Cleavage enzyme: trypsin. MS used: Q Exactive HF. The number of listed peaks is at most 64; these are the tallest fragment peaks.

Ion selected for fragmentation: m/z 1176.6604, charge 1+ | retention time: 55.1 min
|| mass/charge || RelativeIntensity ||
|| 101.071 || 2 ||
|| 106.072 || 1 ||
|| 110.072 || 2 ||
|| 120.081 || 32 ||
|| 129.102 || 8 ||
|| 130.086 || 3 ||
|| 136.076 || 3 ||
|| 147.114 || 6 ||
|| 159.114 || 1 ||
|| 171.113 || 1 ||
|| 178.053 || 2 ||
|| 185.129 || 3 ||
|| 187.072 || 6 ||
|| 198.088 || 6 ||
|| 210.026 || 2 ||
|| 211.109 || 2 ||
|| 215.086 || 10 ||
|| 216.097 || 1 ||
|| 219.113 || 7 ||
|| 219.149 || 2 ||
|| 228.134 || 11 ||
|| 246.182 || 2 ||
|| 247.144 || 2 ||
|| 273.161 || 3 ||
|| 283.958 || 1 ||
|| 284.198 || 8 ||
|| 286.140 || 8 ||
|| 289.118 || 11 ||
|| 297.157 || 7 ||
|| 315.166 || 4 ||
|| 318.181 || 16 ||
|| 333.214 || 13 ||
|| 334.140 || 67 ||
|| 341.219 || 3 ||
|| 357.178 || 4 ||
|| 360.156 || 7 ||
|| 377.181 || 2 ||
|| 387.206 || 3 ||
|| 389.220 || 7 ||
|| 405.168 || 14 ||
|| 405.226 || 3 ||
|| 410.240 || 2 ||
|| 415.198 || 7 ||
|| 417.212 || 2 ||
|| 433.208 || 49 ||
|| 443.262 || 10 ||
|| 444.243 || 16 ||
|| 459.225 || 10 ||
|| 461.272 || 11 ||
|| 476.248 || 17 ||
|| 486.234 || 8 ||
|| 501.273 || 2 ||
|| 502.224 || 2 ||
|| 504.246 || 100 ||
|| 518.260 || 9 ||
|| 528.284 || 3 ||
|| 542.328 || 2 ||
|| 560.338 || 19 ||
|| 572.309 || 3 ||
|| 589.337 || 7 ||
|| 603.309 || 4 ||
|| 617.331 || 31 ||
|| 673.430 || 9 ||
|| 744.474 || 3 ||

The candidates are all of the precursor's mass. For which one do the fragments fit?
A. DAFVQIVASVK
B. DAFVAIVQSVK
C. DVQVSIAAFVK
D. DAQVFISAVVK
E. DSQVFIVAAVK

DAFVAIVQSVK, labeled B. Compare the matched b and y ions: 7 for A, 12 for B, 2 for C, 3 for D and 2 for E.

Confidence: 0.99
Explained peaks:
ion	m/z
y1 +K	147.11
y2 +V	246.18
y3 +S	333.21
y4 +Q	461.27
y5 +V	560.34
y6 +I	673.43
y7 +A	744.47
b2 +DA	187.07
b3 +F	334.14
b4 +V	433.21
b5 +A	504.25
b6 +I	617.33
y1-H2O	129.10
y4-H2O	443.26
y5-H2O	542.33
b5-H2O	486.23
a5	476.25
a6	589.34
VA internal	171.11
AI internal	185.13
QS-H2O internal	198.09
QS internal	216.10
AF internal	219.11
FV-CO internal	219.15
VQ internal	228.13
FV internal	247.14
VAI internal	284.20
VQS-H2O internal	297.16
VQS internal	315.17
AFV internal	318.18
IVQ internal	341.22
AFVA internal	389.22
imm. Q	101.07
imm. F	120.08